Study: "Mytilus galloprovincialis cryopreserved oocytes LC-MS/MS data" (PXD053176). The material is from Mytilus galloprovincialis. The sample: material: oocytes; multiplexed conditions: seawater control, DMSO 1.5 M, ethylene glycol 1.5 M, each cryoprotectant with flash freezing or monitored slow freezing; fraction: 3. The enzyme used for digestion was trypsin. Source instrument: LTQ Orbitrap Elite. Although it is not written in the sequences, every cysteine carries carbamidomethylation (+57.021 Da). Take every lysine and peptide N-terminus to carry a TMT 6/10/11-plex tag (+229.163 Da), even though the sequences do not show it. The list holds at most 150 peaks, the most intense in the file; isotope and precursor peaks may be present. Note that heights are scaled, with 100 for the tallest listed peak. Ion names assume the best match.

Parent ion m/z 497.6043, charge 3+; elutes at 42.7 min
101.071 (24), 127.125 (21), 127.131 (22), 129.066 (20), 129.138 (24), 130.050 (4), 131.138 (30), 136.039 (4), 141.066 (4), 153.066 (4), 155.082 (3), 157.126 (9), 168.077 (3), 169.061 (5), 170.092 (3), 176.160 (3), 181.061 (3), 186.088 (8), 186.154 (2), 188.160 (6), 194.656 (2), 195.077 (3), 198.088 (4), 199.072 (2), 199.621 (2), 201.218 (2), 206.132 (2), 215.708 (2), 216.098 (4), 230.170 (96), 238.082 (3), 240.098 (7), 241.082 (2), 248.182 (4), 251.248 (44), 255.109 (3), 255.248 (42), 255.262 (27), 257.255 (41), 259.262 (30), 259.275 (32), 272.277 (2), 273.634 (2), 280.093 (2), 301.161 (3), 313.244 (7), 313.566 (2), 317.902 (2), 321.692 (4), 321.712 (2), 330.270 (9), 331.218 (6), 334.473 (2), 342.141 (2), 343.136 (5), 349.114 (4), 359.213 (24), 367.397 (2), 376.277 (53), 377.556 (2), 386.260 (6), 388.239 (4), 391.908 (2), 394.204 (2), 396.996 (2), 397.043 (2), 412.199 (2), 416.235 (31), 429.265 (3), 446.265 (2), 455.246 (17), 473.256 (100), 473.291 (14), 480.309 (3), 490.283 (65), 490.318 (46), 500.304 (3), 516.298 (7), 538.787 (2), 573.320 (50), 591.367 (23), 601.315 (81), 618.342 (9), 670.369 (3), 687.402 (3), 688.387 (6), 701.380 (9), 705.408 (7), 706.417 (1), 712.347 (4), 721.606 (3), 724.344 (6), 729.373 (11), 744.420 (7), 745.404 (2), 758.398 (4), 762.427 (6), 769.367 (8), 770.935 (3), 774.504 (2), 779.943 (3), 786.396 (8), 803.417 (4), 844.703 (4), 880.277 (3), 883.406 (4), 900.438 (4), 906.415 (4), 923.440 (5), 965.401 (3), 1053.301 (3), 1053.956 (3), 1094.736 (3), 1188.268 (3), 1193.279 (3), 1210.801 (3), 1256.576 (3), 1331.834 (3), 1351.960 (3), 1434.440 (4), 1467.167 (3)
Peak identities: 101.071 -> imm. Q; 127.125 -> tag reporter; 127.131 -> tag reporter; 129.138 -> tag reporter; 131.138 -> tag reporter; 230.170 -> intact tag; 331.218 -> a1; 359.213 -> b1; 376.277 -> y1; 388.239 -> a2; 416.235 -> b2; 455.246 -> b3-18; 473.256 -> b3; 473.291 -> y2-17; 490.318 -> y2; 573.320 -> a4; 591.367 -> y3; 601.315 -> b4; 687.402 -> y4-18; 688.387 -> y4-17; 701.380 -> a5; 705.408 -> y4; 706.417 -> y4 iso1; 712.347 -> b5-17; 729.373 -> b5; 744.420 -> y5-18; 745.404 -> y5-17; 758.398 -> a6; 762.427 -> y5; 769.367 -> b6-17; 786.396 -> b6; 883.406 -> b7-17; 900.438 -> b7
First choice: EGGQQGNTNK
Posterior probability: 99%
Modifications: only the fixed ones
Chemical formula: C55[13C]8H105N17[15N]2O22
Calculated monoisotopic mass: 1489.7891 Da
Precursor mass error: +1.3 ppm
Share of listed intensity explained: 57%
Backbone bonds with an ion: 9 of 9
Stretches of unproven order: none